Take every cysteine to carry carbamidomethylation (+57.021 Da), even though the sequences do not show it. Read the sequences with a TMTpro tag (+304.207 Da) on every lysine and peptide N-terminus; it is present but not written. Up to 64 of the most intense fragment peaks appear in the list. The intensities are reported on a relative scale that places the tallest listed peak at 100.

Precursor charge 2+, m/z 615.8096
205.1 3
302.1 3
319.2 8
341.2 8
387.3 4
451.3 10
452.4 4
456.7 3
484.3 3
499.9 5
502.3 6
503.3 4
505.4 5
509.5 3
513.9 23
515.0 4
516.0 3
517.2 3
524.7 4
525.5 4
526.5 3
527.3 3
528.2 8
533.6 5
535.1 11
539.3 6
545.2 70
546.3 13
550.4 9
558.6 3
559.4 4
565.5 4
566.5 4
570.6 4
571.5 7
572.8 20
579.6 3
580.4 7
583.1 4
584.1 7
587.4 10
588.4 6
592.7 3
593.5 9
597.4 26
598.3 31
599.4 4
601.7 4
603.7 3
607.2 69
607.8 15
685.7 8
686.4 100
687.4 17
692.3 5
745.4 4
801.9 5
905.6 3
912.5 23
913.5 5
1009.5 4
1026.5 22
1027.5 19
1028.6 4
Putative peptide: SFFPENW (90%)
Modifications: only the fixed ones
Elemental formula: C54[13C]7H80N10[15N]2O15
Monoisotopic mass: 1229.6042 Da
Explained intensity: 51%
Bond coverage: 4 of 6
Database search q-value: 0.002
Precursor neutral mass: 1229.605 Da
Termini: one end was not made by the enzyme
Order not shown by the fragments: S1-F2, P4-E5
Peak labels:
205.1 3 y1
302.1 3 y2-NH3
319.2 8 y2
341.2 8 none
387.3 4 none
451.3 10 none
452.4 4 none
456.7 3 none
484.3 3 none
499.9 5 none
502.3 6 none
503.3 4 none
505.4 5 none
509.5 3 none
513.9 23 none
515.0 4 none
516.0 3 none
517.2 3 none
524.7 4 none
525.5 4 none
526.5 3 none
527.3 3 none
528.2 8 y4-NH3
533.6 5 none
535.1 11 none
539.3 6 b2
545.2 70 y4
546.3 13 y4+i
550.4 9 none
558.6 3 none
559.4 4 none
565.5 4 none
566.5 4 none
570.6 4 none
571.5 7 none
572.8 20 none
579.6 3 none
580.4 7 none
583.1 4 none
584.1 7 none
587.4 10 none
588.4 6 none
592.7 3 none
593.5 9 none
597.4 26 none
598.3 31 none
599.4 4 none
601.7 4 none
603.7 3 none
607.2 69 precursor-H2O^2
607.8 15 none
685.7 8 none
686.4 100 b3
687.4 17 b3+i
692.3 5 y5
745.4 4 none
801.9 5 none
905.6 3 none
912.5 23 b5
913.5 5 b5+i
1009.5 4 b6-NH3
1026.5 22 b6
1027.5 19 none
1028.6 4 none

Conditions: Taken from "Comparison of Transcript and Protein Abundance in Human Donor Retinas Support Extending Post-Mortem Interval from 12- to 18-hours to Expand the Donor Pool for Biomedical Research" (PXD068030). Species sampled: Homo sapiens. Conditions of this sample: material: retina (macular punch inferior to fovea); mixed in multiplex: post-mortem interval 12 h and 18 h, 7 donors; fraction: high pH fraction 27% acetonitrile. The digest was prepared with trypsin. Measured on Orbitrap Eclipse (CID). MS2 resolution: low (0.5 m/z tolerance).